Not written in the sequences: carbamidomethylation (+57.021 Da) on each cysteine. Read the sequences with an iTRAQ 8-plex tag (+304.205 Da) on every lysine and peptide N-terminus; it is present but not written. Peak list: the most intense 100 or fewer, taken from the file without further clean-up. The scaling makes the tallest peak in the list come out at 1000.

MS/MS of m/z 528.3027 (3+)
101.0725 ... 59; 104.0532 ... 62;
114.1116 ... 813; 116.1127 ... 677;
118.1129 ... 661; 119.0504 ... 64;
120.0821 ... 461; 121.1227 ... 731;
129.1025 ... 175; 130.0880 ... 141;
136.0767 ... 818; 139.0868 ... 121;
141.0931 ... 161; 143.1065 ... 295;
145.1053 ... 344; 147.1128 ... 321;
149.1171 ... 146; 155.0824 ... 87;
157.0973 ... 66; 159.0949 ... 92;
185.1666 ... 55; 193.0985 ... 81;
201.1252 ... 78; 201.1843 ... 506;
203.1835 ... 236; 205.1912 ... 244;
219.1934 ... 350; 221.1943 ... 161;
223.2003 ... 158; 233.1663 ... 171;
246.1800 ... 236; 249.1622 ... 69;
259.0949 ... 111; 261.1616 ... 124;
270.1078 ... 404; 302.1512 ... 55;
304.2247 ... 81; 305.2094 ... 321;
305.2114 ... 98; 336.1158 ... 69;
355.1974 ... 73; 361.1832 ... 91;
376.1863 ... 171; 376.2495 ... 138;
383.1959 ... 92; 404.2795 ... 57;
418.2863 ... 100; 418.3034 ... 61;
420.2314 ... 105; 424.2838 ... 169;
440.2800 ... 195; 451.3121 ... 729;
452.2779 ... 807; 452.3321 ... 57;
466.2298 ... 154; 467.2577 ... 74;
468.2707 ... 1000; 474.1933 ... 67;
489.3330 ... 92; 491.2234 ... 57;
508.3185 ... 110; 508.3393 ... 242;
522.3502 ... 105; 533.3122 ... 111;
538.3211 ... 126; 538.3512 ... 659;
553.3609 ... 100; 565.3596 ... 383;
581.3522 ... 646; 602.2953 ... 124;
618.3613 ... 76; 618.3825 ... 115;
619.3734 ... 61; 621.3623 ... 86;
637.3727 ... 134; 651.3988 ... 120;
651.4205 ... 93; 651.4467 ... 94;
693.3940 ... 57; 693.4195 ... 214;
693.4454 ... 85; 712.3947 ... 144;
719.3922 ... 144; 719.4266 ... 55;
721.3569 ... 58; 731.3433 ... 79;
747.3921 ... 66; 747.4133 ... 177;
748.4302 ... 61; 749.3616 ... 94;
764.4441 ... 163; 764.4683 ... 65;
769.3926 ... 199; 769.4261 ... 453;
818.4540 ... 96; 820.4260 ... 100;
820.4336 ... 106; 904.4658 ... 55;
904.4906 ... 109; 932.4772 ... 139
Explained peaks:
451.3121  y1
538.3512  y2
651.4467  y3
468.2707  b1
581.3522  b2
712.3947  b3
769.4261  b4
932.4772  b5
261.1616  y2-NH3²⁺
440.2800  a1
553.3609  a2
302.1512  internal IMG
104.0532  Imm-M
136.0767  Imm-Y
305.2094  tag ion
114.1116  reporter ion
116.1127  reporter ion
118.1129  reporter ion
121.1227  reporter ion
Proposed peptide: YIMGYISK (99%)
Modifications: only the fixed ones
Calculated monoisotopic mass: 1581.9050 Da
Share of listed intensity explained: 41%
Cleavages seen: 7 of 7
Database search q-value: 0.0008
Protein: Myosin IF (MYO1F, A0ABI7ZIB5)
Residues: 122-129
Species: Felis catus
Observed mass: 1581.886 Da
Order not shown by the fragments: none

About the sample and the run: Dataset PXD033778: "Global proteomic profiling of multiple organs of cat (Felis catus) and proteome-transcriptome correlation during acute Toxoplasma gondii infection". In terms of species, the sample is from Felis catus. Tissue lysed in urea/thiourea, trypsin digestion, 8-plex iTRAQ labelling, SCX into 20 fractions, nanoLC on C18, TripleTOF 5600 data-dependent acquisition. Experimental condition: time: 7 days post-infection. enzyme=trypsin. Spectrometer: TripleTOF 5600.